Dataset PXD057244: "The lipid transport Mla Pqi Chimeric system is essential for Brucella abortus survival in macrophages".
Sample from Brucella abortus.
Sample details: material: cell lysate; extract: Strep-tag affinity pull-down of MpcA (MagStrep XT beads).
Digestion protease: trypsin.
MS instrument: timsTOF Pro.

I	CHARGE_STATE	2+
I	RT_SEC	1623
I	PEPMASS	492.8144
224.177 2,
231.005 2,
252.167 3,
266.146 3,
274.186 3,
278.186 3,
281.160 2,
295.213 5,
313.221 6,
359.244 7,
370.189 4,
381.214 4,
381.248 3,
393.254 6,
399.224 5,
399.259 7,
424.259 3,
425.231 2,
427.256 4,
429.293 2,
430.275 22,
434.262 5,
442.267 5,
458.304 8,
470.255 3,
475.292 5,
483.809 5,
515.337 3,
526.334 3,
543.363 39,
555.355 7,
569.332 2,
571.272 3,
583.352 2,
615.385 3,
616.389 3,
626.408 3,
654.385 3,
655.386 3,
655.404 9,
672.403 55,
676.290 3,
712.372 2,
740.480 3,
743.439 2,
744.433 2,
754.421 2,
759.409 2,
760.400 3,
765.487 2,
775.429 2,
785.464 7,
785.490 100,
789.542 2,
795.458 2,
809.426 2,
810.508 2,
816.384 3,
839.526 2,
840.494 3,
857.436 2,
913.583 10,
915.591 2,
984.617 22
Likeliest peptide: AKLELALAR - high, 99%
Molecular formula: C44H81N13O12; Precursor mass error: +1.5 ppm; Share of listed intensity explained: 68%; Backbone bonds with an ion: 7 of 8; Protein match: SsrA-binding protein (smpB, Q57E95); Residues: 122-130; Species: Brucella abortus
Labelled peaks: 295.21 is b3-H2O | 313.22 is b3 | 359.24 is y3 | 393.25 is y7++ | 424.26 is b4-H2O | 427.26 is int(LELA) | 430.28 is y4 | 442.27 is b4 | 483.81 is p-H2O++ | 526.33 is y5-NH3 | 543.36 is y5 | 555.36 is b5 | 654.39 is y6-H2O | 655.39 is y6-NH3 | 672.40 is y6 | 785.49 is y7 | 810.51 is b8 | 913.58 is y8 | 984.62 is p